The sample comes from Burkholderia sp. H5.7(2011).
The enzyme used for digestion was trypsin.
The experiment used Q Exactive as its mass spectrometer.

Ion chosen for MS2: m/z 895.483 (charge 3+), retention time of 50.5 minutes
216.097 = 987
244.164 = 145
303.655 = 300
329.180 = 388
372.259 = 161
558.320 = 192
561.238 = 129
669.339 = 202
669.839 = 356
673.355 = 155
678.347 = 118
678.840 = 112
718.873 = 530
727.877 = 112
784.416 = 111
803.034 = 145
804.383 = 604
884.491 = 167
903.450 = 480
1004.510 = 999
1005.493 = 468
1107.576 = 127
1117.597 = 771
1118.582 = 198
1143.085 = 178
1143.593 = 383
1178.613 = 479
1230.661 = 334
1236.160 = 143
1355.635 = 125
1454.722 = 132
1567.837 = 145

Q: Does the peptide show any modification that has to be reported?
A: Modifications to report: none.

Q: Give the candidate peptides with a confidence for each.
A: SQLAAGSRLPESGTVLLTVMDADKPK (very high, 99%)

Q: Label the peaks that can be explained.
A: 244.164: y2, 372.259: y3, 558.320: y5, 673.355: y6, 804.383: y7, 903.450: y8, 1004.510: y9, 1117.597: y10, 1230.661: y11, 1107.576: y21 2+, 1143.085: y22 2+, 1178.613: y23 2+, 216.097: b2, 329.180: b3, 884.491: b9, 678.347: b14 2+, 1454.722: b15, 727.877: b15 2+, 1567.837: b16, 784.416: b16 2+, 669.339: b14-H2O 2+, 669.839: b14-NH3 2+, 718.873: b15-H2O 2+, 1143.593: y22 2+ 13C

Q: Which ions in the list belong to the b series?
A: b2, b3, b9, b14, b15 and b16.

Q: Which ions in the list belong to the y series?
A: y2, y3, y5, y6, y7, y8, y9, y10, y11, y21, y22 and y23.